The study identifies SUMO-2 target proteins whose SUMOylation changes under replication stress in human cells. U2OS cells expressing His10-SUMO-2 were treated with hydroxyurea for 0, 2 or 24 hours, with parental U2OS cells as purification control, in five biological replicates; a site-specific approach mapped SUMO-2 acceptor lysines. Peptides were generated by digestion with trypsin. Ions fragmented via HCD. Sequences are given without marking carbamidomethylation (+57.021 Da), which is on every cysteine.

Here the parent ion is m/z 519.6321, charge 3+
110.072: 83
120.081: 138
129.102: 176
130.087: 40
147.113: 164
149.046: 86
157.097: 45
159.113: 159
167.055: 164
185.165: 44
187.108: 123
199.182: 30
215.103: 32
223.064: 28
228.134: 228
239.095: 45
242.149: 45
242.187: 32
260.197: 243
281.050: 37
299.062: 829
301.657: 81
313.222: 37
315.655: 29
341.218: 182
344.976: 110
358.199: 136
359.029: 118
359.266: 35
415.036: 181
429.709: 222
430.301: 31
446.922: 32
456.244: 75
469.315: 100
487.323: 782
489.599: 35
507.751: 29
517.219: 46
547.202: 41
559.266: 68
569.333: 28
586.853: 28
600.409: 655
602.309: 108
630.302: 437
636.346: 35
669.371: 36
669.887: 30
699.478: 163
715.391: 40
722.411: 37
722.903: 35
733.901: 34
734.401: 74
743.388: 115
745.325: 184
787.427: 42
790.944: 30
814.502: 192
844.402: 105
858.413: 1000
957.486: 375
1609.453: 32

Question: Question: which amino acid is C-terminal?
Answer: Lysine [K].

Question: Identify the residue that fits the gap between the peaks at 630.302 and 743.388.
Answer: The spacing of 113.086 matches leucine or isoleucine (L/I), whose residue mass is 113.084.

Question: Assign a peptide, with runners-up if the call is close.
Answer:
1. LCREALDVLGAVLK, 99%

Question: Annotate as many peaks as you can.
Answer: {"y1-H2O": 129.102, "y1-NH3": 130.087, "y1": 147.113, "int DV-CO": 187.108, "int DV": 215.103, "int GAV": 228.134, "int LGA": 242.149, "y2-H2O": 242.187, "y2": 260.197, "b5^2": 315.655, "int VLGA": 341.218, "y3": 359.266, "b7^2": 429.709, "y4": 430.301, "y5": 487.323, "int CREA": 517.219, "b4": 559.266, "y6": 600.409, "a5": 602.309, "b5": 630.302, "y7": 699.478, "a6": 715.391, "y13^2": 722.411, "b6": 743.388, "y8": 814.502, "b7": 858.413, "b8": 957.486}

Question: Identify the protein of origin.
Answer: Small ribosomal subunit protein mS27 (MRPS27, Q92552), residues 275 to 288.

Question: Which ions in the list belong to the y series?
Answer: y1, y2, y3, y4, y5, y6, y7, y8 and y13.

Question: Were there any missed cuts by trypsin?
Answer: 1, located after R3.

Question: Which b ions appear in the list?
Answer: b4, b5, b6, b7 and b8.